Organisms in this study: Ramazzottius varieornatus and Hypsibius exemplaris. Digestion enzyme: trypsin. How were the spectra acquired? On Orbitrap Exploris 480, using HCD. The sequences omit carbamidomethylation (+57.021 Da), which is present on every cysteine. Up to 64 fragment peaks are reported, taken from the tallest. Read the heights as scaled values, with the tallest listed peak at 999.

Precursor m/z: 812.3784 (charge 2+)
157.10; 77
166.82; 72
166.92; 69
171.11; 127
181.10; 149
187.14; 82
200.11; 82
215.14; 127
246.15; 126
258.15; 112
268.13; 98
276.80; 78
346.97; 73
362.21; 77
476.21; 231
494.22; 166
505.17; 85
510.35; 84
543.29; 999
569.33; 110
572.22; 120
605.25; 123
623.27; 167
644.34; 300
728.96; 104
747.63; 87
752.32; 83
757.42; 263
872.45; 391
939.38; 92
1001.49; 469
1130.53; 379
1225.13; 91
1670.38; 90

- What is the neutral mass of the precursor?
  1622.742 Da = 2 × (m/z − 1.00728).

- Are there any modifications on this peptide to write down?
  Yes, it bears cyclisation to pyroglutamate on the N-terminus.

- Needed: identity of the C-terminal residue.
  Arginine, symbol R.

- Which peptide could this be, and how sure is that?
  1. (-17.03)-QPSPTEEDLTPAEAR [0.99]

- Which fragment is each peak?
  181.10,a2
187.14,int(LT-CO)
215.14,int(LT)
246.15,y2
268.13,a3
476.21,b5-H2O
494.22,b5
543.29,y5
572.22,int(PTEED)
605.25,b6-H2O
623.27,b6
644.34,y6
752.32,b7
757.42,y7
872.45,y8
1001.49,y9
1130.53,y10

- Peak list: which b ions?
  b5, b6 and b7.